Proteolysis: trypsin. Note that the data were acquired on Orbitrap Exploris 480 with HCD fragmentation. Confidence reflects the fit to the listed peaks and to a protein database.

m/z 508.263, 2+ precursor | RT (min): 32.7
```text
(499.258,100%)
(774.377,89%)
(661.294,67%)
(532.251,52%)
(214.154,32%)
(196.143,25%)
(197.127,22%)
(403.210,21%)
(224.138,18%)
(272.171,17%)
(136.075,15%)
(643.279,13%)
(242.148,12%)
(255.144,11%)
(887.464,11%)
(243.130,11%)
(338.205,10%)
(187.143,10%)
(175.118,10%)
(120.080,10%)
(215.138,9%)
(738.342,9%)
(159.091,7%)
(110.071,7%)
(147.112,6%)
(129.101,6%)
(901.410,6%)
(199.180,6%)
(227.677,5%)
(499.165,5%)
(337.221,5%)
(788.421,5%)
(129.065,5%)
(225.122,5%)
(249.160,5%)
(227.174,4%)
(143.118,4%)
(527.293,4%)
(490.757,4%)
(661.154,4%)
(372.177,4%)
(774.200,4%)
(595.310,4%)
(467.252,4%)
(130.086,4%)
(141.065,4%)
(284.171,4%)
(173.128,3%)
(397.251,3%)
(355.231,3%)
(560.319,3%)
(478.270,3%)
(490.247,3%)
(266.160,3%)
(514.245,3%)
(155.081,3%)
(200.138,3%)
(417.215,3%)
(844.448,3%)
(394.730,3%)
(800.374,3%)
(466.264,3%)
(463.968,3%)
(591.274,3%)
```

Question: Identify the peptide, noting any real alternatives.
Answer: QLLEEMPR (near certain, 99%)

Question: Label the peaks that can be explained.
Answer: {"499.258": "p-H2O++", "774.377": "y6", "661.294": "y5", "532.251": "y4", "214.154": "a2", "403.210": "y3", "224.138": "b2-H2O", "272.171": "y2", "643.279": "y5-H2O", "242.148": "b2", "255.144": "y2-NH3", "887.464": "y7", "243.130": "internal-LE", "338.205": "b3-NH3", "175.118": "y1", "215.138": "internal-LE-CO", "199.180": "internal-LL-CO", "337.221": "b3-H2O", "225.122": "b2-NH3", "227.174": "internal-LL", "372.177": "internal-LEE", "595.310": "b5-H2O", "467.252": "b4-NH3", "355.231": "b3", "514.245": "y4-H2O", "466.264": "b4-H2O"}

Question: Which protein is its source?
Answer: Bridging integrator 3 (BIN3, Q9NQY0), residues 178 to 185.

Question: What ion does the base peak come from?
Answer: Ion: p-H2O++. m/z: 499.258. Corresponds to the whole peptide after loss of water.

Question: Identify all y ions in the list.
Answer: y1, y2, y3, y4, y5, y6 and y7.

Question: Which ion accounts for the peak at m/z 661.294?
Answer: That's y5 at m/z 661.294, in other words the last 5 residues (EEMPR), charge 1+.